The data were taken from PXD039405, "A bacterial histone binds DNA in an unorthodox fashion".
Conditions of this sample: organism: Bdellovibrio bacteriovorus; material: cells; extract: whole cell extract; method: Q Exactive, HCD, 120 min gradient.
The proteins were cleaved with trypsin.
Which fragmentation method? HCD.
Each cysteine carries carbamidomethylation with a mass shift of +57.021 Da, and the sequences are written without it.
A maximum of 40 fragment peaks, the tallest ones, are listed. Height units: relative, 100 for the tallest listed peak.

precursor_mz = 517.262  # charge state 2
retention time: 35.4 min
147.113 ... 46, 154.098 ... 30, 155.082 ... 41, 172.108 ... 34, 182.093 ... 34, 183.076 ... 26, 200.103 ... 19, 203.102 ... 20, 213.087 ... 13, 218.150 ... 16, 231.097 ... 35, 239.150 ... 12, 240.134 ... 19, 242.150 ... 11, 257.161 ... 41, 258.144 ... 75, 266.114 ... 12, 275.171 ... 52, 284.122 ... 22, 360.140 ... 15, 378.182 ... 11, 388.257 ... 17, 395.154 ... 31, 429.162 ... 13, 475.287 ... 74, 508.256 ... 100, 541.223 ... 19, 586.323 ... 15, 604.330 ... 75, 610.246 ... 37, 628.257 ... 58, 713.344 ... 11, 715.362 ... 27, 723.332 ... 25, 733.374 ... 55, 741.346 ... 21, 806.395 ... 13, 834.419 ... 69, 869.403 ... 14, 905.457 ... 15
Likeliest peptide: QATEESIQK
Estimated confidence: 0.99
Monoisotopic mass: 1032.5088 Da
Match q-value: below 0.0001
Source protein: Biosynthetic arginine decarboxylase (speA, A0A1Z3NCA5)
Neutral mass: 1032.509 Da
Assigned peaks: 147.113 = y1, 172.108 = a2, 182.093 = b2-H2O, 183.076 = b2-NH3, 200.103 = b2, 203.102 = internal-TE-CO, 213.087 = internal-TE-H2O, 231.097 = internal-TE, 242.150 = internal-IQ, 257.161 = y2-H2O, 258.144 = y2-NH3, 275.171 = y2, 284.122 = b3-NH3, 360.140 = internal-TEE, 388.257 = y3, 475.287 = y4, 508.256 = prec-H2O(2+), 541.223 = b5-H2O, 586.323 = y5-H2O, 604.330 = y5, 628.257 = b6-H2O, 715.362 = y6-H2O, 733.374 = y6, 741.346 = b7-H2O, 834.419 = y7, 869.403 = b8-H2O, 905.457 = y8